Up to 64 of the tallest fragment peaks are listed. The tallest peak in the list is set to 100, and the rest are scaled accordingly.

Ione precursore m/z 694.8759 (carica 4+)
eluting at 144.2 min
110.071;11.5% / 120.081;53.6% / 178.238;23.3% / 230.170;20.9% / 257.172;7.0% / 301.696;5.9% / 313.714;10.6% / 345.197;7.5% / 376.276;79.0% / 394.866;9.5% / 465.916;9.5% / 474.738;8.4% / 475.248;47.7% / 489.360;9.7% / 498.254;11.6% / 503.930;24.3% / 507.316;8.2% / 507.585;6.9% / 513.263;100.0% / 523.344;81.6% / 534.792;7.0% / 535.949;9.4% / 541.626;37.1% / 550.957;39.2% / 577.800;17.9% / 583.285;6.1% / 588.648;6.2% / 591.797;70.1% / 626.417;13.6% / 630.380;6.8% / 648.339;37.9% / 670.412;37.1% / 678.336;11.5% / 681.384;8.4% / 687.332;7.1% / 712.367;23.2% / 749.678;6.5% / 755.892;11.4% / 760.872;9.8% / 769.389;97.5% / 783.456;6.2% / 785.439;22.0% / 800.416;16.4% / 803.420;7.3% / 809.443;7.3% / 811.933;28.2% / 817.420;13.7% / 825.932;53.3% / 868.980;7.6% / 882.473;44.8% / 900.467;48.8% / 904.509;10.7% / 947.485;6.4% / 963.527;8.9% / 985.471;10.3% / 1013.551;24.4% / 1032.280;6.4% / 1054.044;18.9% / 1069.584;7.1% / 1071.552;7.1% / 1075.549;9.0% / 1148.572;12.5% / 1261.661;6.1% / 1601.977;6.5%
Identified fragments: 376.276 = y1 +K[TMT6plex] | 523.344 = y2 +F | 670.412 = y3 +F | 785.439 = y4 +D | 900.467 = y5 +D | 1013.551 = y6 +L | 345.197 = b1 +[TMT6plex]-D | 678.336 = b4 +AFD | 474.738 = b6^2 +RN | 591.797 = b8^2 +PH | 394.866 = b8^3 | 648.339 = b9^2 +L | 712.367 = b10^2 +Q | 475.248 = b10^3 | 769.389 = b11^2 +N | 513.263 = b11^3 | 825.932 = b12^2 +L | 550.957 = b12^3 | 882.473 = b13^2 +L | 588.648 = b13^3 | 1054.044 = b16^2 +LDD | 963.527 = y14-NH3^2 | 583.285 = b8-NH3^2 | 760.872 = b11-NH3^2 | 110.071 = imm. H | 120.081 = imm. F | 230.170 = cleaved tag
Call: [TMT6plex]-DAFDRNPHLQNLLLDDFFK[TMT6plex] 0.99
Modifications: a TMT 6/10/11-plex tag on the N-terminus and a TMT 6/10/11-plex tag on K19; Formula: C122[13C]8H196N30[15N]2O35; Theoretical neutral mass: 2775.4750 Da; Bond coverage: 14 of 18; Organism: Felis catus; Observed mass: 2775.474 Da

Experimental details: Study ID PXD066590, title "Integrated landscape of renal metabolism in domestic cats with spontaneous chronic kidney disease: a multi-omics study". The origin of the sample is Felis catus. The sample: material: kidney medulla. Proteins were proteolysed with trypsin. Instrument: Orbitrap Fusion Lumos.